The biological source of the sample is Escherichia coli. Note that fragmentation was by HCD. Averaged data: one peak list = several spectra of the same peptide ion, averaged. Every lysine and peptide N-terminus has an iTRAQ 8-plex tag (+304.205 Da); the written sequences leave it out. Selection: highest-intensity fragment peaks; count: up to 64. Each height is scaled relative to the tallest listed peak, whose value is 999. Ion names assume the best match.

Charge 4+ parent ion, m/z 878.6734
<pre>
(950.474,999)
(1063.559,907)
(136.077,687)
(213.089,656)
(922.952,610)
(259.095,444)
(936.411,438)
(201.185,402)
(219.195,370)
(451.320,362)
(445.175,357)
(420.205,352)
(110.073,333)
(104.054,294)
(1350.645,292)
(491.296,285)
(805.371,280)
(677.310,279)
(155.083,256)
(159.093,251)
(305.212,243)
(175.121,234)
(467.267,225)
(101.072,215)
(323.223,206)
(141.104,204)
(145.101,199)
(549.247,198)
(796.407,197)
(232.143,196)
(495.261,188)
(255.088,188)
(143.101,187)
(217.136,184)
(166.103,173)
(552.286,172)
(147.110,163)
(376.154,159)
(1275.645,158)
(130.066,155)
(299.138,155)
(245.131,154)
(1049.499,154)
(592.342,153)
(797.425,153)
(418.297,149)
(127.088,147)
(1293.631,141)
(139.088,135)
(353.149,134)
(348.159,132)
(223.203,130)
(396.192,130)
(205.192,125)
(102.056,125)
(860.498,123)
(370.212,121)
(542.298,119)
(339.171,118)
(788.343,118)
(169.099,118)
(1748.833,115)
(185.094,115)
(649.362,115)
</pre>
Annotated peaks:
Q immonium	101.072
E immonium	102.056
M immonium	104.054
internal-PG-CO	127.088
Y immonium	136.077
internal-AP-CO	141.104
internal-PG	155.083
W immonium	159.093
internal-AP	169.099
y1	175.121
internal-PD-CO	185.094
internal-PD	213.089
internal-PF-CO	217.136
y2	232.143
internal-PF	245.131
internal-PGSG	299.138
tag ion	305.212
internal-PPGS	339.171
internal-PDY	376.154
internal-PPGSG	396.192
y4	420.205
b1	491.296
internal-PPGSGV	495.261
y5	549.247
b2	592.342
b3	649.362
y6	677.310
y7-NH3	788.343
y7	805.371
y18++	922.952
y8	936.411
b5	950.474
y9	1049.499
b6	1063.559
b8	1275.645
y11	1293.631
y12	1350.645
Top candidate: WTGWDIPDYSAAPPGSGVGPFIMQQEGMGR
Est. probability: 99%
PTMs: only the fixed ones
Molecular formula: C151[13C]7H231N40[15N]O46S2
Monoisotopic mass: 3510.6644 Da
Bond coverage: 17 of 29
From protein: Formate dehydrogenase-O major subunit (fdoG, P32176)
Organism: Escherichia coli